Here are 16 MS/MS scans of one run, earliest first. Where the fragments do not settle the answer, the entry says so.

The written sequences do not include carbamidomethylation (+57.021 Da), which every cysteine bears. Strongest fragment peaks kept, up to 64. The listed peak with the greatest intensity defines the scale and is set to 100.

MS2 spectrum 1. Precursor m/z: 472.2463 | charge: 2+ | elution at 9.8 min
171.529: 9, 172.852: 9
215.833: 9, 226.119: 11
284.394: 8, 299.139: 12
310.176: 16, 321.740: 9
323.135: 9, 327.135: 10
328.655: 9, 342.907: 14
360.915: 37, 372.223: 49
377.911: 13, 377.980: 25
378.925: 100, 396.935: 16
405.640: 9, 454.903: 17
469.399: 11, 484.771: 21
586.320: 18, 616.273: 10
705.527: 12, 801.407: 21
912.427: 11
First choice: AASQDVPQK
P(correct): 75%
Lower-ranked matches: none of these - 25%
Identified fragments: 372.223 (y3), 586.320 (y5), 801.407 (y7)

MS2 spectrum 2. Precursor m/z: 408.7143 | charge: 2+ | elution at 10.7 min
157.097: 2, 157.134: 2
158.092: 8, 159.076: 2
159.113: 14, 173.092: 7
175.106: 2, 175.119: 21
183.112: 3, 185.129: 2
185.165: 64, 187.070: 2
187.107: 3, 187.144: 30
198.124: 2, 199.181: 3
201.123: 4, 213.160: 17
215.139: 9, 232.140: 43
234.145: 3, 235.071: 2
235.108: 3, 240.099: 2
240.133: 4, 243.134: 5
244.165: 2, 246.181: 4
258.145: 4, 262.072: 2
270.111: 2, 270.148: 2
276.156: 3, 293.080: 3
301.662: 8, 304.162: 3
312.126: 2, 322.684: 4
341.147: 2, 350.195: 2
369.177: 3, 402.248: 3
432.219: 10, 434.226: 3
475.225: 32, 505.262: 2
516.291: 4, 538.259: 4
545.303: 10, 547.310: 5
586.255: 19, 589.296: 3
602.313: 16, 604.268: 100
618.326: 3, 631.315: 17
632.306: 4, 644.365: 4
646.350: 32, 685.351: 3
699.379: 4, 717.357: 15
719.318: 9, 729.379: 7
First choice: VIEGADGR
P(correct): 98%
Explained intensity: 54% | Bond coverage: 5 of 7 | Stretches of unproven order: G4-D6
Identified fragments: 158.092 (y1-NH3), 159.076 (int(EG-CO)), 175.119 (y1), 185.165 (a2), 187.070 (int(EG)), 213.160 (b2), 215.139 (int(IE-CO)), 232.140 (y2), 243.134 (int(IE)), 475.225 (y5), 586.255 (y6-H2O), 604.268 (y6), 717.357 (y7)

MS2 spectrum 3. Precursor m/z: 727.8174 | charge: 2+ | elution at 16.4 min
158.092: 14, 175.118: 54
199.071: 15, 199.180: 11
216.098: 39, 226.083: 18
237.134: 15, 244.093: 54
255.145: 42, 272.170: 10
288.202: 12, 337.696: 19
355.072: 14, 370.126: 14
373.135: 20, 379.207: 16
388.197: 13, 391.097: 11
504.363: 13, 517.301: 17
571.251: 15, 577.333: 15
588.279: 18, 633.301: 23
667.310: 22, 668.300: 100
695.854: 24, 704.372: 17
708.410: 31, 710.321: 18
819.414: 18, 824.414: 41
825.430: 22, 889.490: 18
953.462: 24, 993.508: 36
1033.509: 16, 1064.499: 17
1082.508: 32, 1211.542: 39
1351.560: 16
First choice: NEEEEGSYLQEK
P(correct): 90%
Explained intensity: 31% | Bond coverage: 5 of 11 | Stretches of unproven order: N1-E2, G6-Y8, L9-K12
Identified fragments: 216.098 (a2), 226.083 (b2-H2O), 244.093 (b2), 373.135 (b3), 517.301 (y4), 824.414 (y7), 953.462 (y8), 1064.499 (y9-H2O), 1082.508 (y9), 1211.542 (y10)

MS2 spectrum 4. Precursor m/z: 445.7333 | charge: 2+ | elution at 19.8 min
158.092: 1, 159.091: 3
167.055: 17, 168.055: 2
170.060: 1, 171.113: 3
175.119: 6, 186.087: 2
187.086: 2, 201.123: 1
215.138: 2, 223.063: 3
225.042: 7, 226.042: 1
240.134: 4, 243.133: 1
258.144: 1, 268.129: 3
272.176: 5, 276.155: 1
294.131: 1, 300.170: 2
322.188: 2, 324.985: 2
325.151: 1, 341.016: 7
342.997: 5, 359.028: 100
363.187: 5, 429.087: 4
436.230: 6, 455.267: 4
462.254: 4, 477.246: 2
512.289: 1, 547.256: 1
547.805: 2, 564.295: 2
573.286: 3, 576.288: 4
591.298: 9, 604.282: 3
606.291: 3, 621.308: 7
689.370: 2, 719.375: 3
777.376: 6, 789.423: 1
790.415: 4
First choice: LWEVSEK
P(correct): 90%
Explained intensity: 14% | Bond coverage: 5 of 6 | Stretches of unproven order: E6-K7
Identified fragments: 159.091 (imm W), 258.144 (y2-H2O), 272.176 (a2), 276.155 (y2), 300.170 (b2), 363.187 (y3), 462.254 (y4), 573.286 (y5-H2O), 591.298 (y5), 777.376 (y6)

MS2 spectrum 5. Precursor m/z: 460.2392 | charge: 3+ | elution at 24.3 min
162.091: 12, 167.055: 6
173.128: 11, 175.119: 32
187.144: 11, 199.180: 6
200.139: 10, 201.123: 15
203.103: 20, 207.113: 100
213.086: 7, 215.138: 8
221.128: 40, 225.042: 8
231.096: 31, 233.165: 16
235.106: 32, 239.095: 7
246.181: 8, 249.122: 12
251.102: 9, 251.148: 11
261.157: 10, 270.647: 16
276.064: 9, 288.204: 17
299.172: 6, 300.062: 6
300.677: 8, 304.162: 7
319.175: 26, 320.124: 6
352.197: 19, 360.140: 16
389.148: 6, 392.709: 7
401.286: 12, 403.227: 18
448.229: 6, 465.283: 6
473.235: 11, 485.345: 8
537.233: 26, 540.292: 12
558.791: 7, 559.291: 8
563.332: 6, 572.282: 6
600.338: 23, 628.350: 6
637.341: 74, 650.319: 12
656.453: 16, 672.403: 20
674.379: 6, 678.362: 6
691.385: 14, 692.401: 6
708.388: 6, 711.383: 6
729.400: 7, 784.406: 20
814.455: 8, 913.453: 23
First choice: TLHLYTLNM[Oxidation]EK
P(correct): 90%
Explained intensity: 12% | Bond coverage: 6 of 10 | Stretches of unproven order: T1-L2, N8-K11
Identified fragments: 187.144 (a2), 215.138 (b2), 352.197 (b3), 465.283 (b4), 473.235 (y4-CH4SO), 537.233 (y4), 628.350 (b5), 650.319 (y5), 711.383 (b6-H2O), 729.400 (b6)

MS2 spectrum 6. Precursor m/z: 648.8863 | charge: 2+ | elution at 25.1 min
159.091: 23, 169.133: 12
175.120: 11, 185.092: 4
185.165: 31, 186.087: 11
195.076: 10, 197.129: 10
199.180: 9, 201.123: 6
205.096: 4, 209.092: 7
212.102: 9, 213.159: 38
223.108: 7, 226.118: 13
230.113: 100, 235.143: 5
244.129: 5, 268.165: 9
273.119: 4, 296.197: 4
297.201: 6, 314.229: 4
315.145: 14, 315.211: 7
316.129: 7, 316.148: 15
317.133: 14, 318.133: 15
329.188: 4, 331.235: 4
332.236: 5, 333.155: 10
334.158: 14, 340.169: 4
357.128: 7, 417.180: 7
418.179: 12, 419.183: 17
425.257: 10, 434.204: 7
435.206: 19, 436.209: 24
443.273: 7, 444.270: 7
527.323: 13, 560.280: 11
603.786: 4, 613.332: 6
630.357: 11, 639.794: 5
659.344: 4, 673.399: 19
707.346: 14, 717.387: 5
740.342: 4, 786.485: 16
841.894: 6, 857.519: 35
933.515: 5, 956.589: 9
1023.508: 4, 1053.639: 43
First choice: DKPVALSIVQAR
P(correct): 99%
Explained intensity: 22% | Bond coverage: 6 of 11 | Stretches of unproven order: D1-K2, S7-A11
Identified fragments: 175.120 (y1), 226.118 (b2-H2O), 244.129 (b2), 268.165 (int(PVA)), 527.323 (y10^2), 673.399 (y6), 786.485 (y7), 857.519 (y8), 956.589 (y9), 1053.639 (y10)

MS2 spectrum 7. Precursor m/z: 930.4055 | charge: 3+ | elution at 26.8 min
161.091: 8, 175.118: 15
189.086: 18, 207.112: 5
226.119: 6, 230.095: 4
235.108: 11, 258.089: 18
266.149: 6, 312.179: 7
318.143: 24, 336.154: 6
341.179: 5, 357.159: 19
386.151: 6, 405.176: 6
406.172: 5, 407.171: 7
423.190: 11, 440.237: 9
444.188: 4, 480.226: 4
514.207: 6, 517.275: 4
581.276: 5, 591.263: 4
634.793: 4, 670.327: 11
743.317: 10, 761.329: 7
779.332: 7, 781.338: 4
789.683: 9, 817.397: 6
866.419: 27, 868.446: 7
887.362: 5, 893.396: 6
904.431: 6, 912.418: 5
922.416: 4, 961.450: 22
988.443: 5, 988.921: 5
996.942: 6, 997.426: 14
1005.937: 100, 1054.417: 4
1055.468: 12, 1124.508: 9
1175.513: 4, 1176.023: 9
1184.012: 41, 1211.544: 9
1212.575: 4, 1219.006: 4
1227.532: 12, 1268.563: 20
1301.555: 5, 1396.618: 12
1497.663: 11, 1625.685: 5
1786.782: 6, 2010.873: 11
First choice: unassigned

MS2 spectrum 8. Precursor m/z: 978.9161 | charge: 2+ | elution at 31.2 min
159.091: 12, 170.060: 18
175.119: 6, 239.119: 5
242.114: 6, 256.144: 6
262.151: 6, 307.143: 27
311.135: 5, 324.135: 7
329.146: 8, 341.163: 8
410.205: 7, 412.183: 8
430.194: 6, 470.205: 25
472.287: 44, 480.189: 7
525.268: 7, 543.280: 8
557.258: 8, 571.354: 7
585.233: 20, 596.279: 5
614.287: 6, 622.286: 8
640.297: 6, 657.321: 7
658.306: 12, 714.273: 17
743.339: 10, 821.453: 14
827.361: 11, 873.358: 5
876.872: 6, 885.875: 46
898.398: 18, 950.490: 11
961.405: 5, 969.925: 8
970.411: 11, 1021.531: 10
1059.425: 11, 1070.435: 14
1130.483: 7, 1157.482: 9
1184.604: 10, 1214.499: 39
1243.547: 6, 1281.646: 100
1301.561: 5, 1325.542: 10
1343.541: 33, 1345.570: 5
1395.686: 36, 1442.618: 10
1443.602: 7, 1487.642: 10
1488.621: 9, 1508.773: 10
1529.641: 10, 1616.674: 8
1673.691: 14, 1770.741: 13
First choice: WPGSSVEGSGDALEDYCK
P(correct): 99%
Explained intensity: 53% | Bond coverage: 15 of 17 | Stretches of unproven order: G10-D11, C17-K18
Identified fragments: 159.091 (imm W), 242.114 (int(PGS)), 256.144 (a2), 307.143 (y2), 329.146 (int(PGSS)), 341.163 (b3), 470.205 (y3), 557.258 (int(PGSSVE)), 585.233 (y4), 596.279 (b6-H2O), 614.287 (b6), 714.273 (y5), 743.339 (b7), 827.361 (y6), 876.872 (y17-H2O^2), 885.875 (y17^2), 898.398 (y7), 969.925 (parent-H2O^2), 970.411 (parent-NH3^2), 1059.425 (b11), 1070.435 (y9), 1130.483 (b12), 1157.482 (y10), 1214.499 (y11), 1243.547 (b13), 1325.542 (y12-H2O), 1343.541 (y12), 1442.618 (y13), 1487.642 (b15), 1529.641 (y14), 1616.674 (y15), 1673.691 (y16), 1770.741 (y17)

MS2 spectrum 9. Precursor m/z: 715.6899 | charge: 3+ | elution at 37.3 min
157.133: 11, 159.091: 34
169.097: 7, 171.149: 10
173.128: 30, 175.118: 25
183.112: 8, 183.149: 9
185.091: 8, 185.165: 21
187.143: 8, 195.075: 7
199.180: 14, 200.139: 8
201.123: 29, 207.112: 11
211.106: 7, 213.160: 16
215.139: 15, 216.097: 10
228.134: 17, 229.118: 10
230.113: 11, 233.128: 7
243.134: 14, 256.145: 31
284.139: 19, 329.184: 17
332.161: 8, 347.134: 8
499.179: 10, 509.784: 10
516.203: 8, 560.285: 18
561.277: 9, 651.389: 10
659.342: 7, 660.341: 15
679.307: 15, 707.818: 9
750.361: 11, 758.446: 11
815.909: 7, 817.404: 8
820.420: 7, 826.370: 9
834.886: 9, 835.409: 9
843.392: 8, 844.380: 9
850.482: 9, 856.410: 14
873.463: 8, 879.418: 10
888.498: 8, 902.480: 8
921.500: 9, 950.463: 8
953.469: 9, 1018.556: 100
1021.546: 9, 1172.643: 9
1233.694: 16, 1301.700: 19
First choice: TVQSDNAQPWPYLNEALAK
P(correct): 90%
Explained intensity: 38% | Bond coverage: 6 of 18 | Stretches of unproven order: T1-V2, S4-Q8, P9-W10, L13-K19
Identified fragments: 159.091 (imm W), 173.128 (a2), 183.112 (b2-H2O), 200.139 (y2-H2O), 201.123 (b2), 329.184 (b3), 509.784 (y9^2), 560.285 (int(WPYL)), 758.446 (y7), 826.370 (b8-H2O), 844.380 (b8), 856.410 (y15-H2O^2), 921.500 (y8), 1018.556 (y9), 1301.700 (y11)

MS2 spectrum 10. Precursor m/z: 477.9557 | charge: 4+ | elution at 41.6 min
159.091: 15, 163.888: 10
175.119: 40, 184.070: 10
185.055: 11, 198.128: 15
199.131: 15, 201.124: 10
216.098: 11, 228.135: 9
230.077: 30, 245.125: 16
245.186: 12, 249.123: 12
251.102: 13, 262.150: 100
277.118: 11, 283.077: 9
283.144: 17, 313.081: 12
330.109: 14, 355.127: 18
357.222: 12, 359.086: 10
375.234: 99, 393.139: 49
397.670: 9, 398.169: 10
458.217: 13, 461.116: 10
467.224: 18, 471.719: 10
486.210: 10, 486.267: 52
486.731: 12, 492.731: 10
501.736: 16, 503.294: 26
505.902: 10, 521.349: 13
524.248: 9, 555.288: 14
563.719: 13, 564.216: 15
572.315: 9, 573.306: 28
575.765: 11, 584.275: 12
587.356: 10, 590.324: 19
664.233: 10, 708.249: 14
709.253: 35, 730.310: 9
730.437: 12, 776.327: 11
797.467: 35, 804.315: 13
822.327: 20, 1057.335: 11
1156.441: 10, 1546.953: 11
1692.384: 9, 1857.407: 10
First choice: no reliable match

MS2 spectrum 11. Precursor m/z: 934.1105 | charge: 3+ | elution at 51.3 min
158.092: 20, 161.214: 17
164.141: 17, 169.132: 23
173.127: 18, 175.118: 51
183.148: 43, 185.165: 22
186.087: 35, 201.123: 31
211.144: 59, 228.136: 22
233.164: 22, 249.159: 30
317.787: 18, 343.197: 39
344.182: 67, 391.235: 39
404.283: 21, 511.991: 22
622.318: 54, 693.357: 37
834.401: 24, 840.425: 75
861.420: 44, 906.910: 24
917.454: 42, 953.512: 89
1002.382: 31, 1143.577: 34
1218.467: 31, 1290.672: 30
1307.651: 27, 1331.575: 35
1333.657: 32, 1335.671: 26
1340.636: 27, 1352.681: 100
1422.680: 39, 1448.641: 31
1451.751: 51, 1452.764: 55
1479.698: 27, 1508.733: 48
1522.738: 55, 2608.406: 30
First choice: NAECTPEEAFSIVGDNIIFASGSPFK
P(correct): 90%
Explained intensity: 39% | Bond coverage: 9 of 25 | Stretches of unproven order: N1-A2, E3-A9, F10-I12, G14-I17, S21-S23, P24-K26
Identified fragments: 158.092 (a2), 186.087 (b2), 391.235 (y3), 622.318 (y6), 693.357 (y7), 840.425 (y8), 953.512 (y9), 1002.382 (b9), 1218.467 (b11-H2O), 1335.671 (y13-NH3), 1352.681 (y13), 1448.641 (b13), 1451.751 (y14), 1452.764 (y14 isotope)

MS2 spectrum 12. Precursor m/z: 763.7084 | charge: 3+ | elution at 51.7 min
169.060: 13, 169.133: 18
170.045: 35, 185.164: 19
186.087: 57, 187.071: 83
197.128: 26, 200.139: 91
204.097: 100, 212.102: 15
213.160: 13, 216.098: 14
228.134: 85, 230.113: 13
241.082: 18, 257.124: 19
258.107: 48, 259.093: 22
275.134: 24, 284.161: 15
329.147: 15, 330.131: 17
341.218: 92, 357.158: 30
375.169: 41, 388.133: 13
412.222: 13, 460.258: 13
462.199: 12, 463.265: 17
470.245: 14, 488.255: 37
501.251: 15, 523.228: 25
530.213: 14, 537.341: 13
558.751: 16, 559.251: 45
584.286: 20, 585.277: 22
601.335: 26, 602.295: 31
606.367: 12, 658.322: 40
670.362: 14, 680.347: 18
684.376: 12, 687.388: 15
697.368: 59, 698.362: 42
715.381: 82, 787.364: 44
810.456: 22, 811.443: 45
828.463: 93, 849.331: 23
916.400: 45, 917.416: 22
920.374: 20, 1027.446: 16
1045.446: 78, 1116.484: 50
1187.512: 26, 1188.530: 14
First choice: NLICTLLPVSQM[Oxidation]VEEEAAANA
P(correct): 90%
Explained intensity: 66% | Bond coverage: 8 of 20 | Stretches of unproven order: N1-L2, P8-A18, N20-A21
Identified fragments: 169.133 (int(PV-CO)), 186.087 (y2-H2O), 187.071 (y2-NH3), 197.128 (int(PV)), 200.139 (a2), 204.097 (y2), 216.098 (int(SQ)), 228.134 (b2), 241.082 (int(EE-H2O)), 257.124 (y3-H2O), 258.107 (y3-NH3), 259.093 (int(EE)), 275.134 (y3), 284.161 (int(PVS)), 329.147 (y4-NH3), 330.131 (int(EEA)), 341.218 (b3), 357.158 (int(ICT-H2O)), 375.169 (int(ICT)), 388.133 (int(EEE)), 412.222 (int(PVSQ)), 462.199 (int(VSQM[Oxidation])), 488.255 (int(LICT)), 501.251 (b4), 559.251 (int(PVSQM[Oxidation])), 584.286 (b5-H2O), 602.295 (b5), 658.322 (int(PVSQM[Oxidation]V)), 687.388 (a6), 697.368 (b6-H2O), 715.381 (b6), 810.456 (b7-H2O), 811.443 (b7-NH3), 828.463 (b7)

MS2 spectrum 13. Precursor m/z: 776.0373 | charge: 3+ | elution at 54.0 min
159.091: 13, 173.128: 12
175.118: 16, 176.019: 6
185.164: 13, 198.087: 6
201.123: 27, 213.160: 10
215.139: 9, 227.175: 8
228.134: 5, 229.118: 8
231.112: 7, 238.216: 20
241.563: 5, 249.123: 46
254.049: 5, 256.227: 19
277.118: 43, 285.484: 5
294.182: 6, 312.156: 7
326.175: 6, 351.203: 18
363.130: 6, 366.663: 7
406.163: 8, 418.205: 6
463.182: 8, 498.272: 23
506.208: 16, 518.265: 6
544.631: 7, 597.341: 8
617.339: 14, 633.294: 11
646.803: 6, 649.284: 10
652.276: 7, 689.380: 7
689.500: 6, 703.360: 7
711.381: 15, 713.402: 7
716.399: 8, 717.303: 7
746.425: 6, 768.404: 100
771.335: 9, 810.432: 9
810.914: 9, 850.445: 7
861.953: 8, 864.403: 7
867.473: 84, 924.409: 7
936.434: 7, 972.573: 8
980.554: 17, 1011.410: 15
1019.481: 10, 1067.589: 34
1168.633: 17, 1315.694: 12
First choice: no reliable match

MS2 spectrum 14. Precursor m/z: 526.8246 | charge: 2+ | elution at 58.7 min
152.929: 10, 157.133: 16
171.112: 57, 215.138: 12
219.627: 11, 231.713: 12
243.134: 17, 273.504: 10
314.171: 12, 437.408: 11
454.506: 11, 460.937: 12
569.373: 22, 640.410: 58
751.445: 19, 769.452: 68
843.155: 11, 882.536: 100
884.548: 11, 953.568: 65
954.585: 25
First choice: unidentified

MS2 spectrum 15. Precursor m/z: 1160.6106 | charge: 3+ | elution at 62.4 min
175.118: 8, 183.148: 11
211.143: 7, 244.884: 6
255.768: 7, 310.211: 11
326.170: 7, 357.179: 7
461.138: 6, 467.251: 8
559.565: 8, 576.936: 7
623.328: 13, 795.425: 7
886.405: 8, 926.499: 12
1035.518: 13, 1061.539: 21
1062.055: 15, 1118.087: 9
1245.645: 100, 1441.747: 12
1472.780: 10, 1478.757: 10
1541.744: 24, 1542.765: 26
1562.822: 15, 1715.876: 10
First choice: [Acetyl]-GEKPEVLDAVLKETVDLENIPIEEVFENLR
P(correct): 60%
Lower-ranked matches: none of these - 40%
Identified fragments: 175.118 (y1), 183.148 (int(IP-CO)), 211.143 (int(IP)), 326.170 (int(PEV)), 357.179 (b3), 623.328 (y10^2), 795.425 (b7), 1035.518 (y8), 1061.539 (b19^2), 1118.087 (b20^2), 1245.645 (y10), 1472.780 (y12)

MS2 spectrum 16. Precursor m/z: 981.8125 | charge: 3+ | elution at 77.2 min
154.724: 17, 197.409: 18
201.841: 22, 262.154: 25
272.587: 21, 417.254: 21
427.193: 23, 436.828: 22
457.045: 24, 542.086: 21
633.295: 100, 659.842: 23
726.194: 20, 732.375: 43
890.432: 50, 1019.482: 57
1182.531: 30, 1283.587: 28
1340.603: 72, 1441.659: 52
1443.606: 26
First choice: no confident match

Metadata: Species: Nicotiana benthamiana. Recorded for this sample: material: leaf; treatment: biotin labelling; time: 2 h; extract: streptavidin enrichment of biotinylated proteins. The protease here was trypsin. Acquisition: HCD on Q Exactive.